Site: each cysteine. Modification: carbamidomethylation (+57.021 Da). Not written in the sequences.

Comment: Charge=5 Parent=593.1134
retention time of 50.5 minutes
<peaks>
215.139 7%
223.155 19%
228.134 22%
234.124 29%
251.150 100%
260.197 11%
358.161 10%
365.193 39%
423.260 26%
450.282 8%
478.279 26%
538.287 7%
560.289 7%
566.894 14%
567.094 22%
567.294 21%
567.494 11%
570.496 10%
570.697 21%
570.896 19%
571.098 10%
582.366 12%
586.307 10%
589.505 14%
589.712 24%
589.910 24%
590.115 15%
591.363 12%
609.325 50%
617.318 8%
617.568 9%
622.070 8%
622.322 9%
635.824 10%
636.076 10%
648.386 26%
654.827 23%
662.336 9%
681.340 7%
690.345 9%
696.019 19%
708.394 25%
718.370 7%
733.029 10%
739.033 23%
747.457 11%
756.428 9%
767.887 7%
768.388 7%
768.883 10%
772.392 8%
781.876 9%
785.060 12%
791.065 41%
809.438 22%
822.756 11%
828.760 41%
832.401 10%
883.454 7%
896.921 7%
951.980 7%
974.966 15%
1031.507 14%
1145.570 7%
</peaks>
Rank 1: LHNILGVETGGPGGRRAGESGHTVADYLK
Reliability: 99%
Mods: none
Chemical formula: C127H205N41O41
Monoisotopic mass: 2960.5217 Da
Share of listed intensity explained: 65%
Bonds covered: 15 of 28
Protein's organism: Homo sapiens
Stretches of unproven order: G10-H22, L28-K29
Assigned peaks: y2 (260.197) | y3 (423.260) | y4 (538.287) | y5 (609.325) | y6 (708.394) | y7 (809.438) | y20(3+) (662.336) | y21(3+) (696.019) | y22(3+) (739.033) | y24(3+) (791.065) | y25(3+) (828.760) | y28(5+) (570.496) | b2 (251.150) | b3 (365.193) | b4 (478.279) | b5 (591.363) | b6 (648.386) | b7 (747.457) | b22(3+) (718.370) | b12-NH3(2+) (586.307) | a2 (223.155) | a4 (450.282) | prec-H2O(5+) (589.505) | prec-NH3(5+) (589.712) | internal NI (228.134) | y28(5+) 13C (570.697) | y28(5+) 13C2 (570.896) | y28(5+) 13C3 (571.098) | prec-NH3(5+) 13C (589.910) | prec-NH3(5+) 13C2 (590.115)

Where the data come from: Source species: Homo sapiens. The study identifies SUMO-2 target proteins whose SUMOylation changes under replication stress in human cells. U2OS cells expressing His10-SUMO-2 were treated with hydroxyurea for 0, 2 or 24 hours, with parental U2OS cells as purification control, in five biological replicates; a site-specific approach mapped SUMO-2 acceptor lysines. His10-SUMO-2 conjugates purified in one step under denaturing conditions, digested, and analysed by label-free LC-MS/MS on a Q Exactive. Sample conditions: strain: U2OS; treatment: hydroxyurea; time: 24 h; extract: His10-SUMO-2 conjugate purification (denaturing). The peptides result from digestion with trypsin. Which fragmentation method? HCD.